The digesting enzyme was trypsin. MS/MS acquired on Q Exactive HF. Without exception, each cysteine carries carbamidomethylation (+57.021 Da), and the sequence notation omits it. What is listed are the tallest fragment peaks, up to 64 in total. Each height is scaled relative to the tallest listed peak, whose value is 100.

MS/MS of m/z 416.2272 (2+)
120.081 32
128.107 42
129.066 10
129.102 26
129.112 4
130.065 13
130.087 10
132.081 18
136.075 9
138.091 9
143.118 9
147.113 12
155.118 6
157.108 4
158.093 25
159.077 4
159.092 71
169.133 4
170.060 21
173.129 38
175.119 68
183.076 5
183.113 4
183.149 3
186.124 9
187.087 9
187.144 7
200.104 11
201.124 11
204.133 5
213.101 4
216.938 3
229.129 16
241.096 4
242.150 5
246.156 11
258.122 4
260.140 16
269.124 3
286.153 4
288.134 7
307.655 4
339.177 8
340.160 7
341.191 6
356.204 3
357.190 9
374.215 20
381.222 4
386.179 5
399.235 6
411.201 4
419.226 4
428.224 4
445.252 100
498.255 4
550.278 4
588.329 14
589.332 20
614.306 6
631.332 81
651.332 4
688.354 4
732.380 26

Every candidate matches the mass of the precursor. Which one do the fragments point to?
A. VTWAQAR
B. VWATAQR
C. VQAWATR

Option A, VTWAQAR. In terms of matched b and y ions, the counts are 7 for A, 5 for B and 2 for C.

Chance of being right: 99%
Fragment annotation:
mz,ion
445.252,y4
631.332,y5
159.092,W immonium
175.119,y1
173.129,a2
732.380,y6
158.093,y1-NH3
374.215,y3
260.140,internal-TW-CO
229.129,y2-NH3
201.124,b2
200.104,internal-AQ
246.156,y2
357.190,y3-NH3
288.134,internal-TW
614.306,y5-NH3
428.224,y4-NH3
258.122,internal-WA
183.113,b2-H2O
129.112,R immonium
157.108,y1-H2O
307.655,y5-NH3++
356.204,y3-H2O